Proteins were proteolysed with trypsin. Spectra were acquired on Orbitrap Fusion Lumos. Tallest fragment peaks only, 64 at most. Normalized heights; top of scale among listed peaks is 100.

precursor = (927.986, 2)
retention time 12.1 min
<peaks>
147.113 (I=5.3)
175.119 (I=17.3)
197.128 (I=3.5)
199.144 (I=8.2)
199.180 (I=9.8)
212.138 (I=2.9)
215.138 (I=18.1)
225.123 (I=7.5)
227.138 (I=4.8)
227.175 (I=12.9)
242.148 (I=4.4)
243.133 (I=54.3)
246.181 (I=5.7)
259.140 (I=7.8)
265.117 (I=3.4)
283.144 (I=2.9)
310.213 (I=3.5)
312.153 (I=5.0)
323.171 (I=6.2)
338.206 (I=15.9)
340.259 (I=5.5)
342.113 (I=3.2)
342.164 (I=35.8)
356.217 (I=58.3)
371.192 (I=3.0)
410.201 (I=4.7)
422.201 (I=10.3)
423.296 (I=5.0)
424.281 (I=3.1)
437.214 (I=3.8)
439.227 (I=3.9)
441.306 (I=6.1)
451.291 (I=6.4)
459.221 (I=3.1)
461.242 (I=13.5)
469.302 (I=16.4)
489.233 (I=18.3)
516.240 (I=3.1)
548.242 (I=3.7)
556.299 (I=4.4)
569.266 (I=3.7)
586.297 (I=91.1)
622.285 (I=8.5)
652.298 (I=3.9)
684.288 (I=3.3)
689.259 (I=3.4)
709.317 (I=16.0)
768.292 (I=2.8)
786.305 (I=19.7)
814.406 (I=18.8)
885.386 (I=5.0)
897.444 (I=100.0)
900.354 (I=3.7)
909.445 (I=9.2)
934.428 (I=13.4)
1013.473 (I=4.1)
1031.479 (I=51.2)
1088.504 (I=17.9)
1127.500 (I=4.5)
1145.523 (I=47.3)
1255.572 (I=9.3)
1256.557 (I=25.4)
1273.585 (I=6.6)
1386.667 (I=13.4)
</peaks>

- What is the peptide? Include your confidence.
  1. ELLILQGGPPQSC(cam)TDVK (high, 99%)

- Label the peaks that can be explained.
  147.113,y1+
199.180,internal-LL-CO
215.138,a2+
225.123,b2-H2O+
227.175,internal-LL
242.148,internal-LQ
243.133,b2+
246.181,y2+
323.171,internal-PPQ
338.206,b3-H2O+
340.259,internal-LLI
356.217,b3+
410.201,internal-PPQS
441.306,a4+
451.291,b4-H2O+
469.302,b4+
516.240,y9++
622.285,y5+
689.259,internal-PQSC(cam)TD
709.317,y6+
934.428,y8+
1013.473,y9-H2O+
1031.479,y9+
1088.504,y10+
1145.523,y11+
1255.572,y12-H2O+
1256.557,y12-NH3+
1273.585,y12+
1386.667,y13+

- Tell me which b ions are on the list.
  b2, b3 and b4.

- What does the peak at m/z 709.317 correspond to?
  You are looking at y6+ at m/z 709.317, which corresponds to the last 6 residues (SCTDVK), charge 1+.

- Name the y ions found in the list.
  y1, y2, y5, y6, y8, y9, y10, y11, y12 and y13.